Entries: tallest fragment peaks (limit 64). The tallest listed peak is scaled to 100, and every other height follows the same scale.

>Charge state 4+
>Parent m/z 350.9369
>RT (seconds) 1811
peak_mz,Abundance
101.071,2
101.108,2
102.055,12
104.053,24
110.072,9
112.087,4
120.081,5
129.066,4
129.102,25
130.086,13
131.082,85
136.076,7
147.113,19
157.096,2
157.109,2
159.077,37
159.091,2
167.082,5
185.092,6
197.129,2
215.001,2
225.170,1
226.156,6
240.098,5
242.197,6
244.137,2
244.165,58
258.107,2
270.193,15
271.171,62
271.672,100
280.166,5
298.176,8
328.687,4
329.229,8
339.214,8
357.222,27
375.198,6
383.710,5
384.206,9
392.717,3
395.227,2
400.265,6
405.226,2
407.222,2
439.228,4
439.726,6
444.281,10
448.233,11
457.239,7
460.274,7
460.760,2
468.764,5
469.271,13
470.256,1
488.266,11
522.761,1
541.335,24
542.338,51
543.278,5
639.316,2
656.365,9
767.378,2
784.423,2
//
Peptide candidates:
- RLSMEQICRHK (secure)
Modifications: none
Theoretical neutral mass: 1399.7177 Da
Precursor mass error: +0.6 ppm
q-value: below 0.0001
Species: Mus musculus
Stretches of unproven order: R1-L2, C8-H10
Explained peaks: {"101.071": "Imm-Q", "101.108": "Imm-K", "102.055": "Imm-E", "104.053": "Imm-M", "110.072": "Imm-H", "112.087": "Imm-R-17", "129.102": "y1-18", "130.086": "y1-17", "147.113": "y1", "242.197": "a2", "270.193": "b2", "328.687": "y5^2", "329.229": "a3", "339.214": "b3-18", "357.222": "b3", "384.206": "y6-17^2", "392.717": "y6^2", "448.233": "y7-18^2", "457.239": "y7^2", "470.256": "b4-18", "488.266": "b4", "522.761": "y8^2", "543.278": "y4", "656.365": "y5", "784.423": "y6"}

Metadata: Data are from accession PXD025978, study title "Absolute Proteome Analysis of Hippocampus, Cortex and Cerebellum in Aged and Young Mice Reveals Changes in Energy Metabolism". Organism of origin: Mus musculus. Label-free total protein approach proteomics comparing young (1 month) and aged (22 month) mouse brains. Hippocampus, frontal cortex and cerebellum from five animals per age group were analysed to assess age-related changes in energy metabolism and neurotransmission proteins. The proteins were cleaved with trypsin. MS instrument: Q Exactive HF | fragmentation: HCD.